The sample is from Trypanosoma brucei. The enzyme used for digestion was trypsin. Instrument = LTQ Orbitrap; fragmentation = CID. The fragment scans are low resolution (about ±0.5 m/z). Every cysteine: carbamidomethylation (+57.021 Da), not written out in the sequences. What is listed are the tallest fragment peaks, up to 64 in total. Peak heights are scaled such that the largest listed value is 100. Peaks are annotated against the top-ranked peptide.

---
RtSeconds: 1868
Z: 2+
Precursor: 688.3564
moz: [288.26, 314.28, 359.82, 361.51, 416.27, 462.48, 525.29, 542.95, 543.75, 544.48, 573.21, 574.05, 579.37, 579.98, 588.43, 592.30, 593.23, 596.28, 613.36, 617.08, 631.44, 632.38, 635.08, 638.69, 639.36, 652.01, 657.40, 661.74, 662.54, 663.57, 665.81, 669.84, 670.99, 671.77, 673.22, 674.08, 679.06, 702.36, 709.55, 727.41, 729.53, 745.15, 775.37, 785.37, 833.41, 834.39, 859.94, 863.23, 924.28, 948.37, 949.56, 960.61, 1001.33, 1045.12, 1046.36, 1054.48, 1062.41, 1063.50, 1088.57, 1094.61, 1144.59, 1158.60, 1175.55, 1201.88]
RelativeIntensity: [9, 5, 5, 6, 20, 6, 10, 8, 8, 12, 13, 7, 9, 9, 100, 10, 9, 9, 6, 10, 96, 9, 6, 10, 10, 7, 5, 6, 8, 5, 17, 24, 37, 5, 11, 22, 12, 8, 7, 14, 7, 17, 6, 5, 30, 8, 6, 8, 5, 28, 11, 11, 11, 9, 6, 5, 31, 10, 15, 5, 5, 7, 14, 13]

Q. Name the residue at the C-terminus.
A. Arginine [R].

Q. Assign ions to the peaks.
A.
  288.26 y2+
  416.27 y3+
  544.48 y4+
  631.44 y5+
  702.36 y6+
  833.41 y7+
  948.37 y8+
  1062.41 y9+
  1175.55 y10+
  588.43 y10++
  314.28 b3+
  745.15 b7+
  960.61 b9+
  1088.57 b10+
  613.36 y5-H2O+
  1158.60 y10-NH3+
  525.29 b5-H2O+
  657.40 b6-NH3+
  727.41 b7-H2O+
  632.38 y5+ iso1
  834.39 y7+ iso1
  949.56 y8+ iso1
  1063.50 y9+ iso1

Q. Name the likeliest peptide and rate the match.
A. SILNDMASQQLR
Probability: 0.99

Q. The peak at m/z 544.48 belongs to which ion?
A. Assignment for m/z 544.48: y4+, i.e. the last 4 residues (QQLR), charge 1+.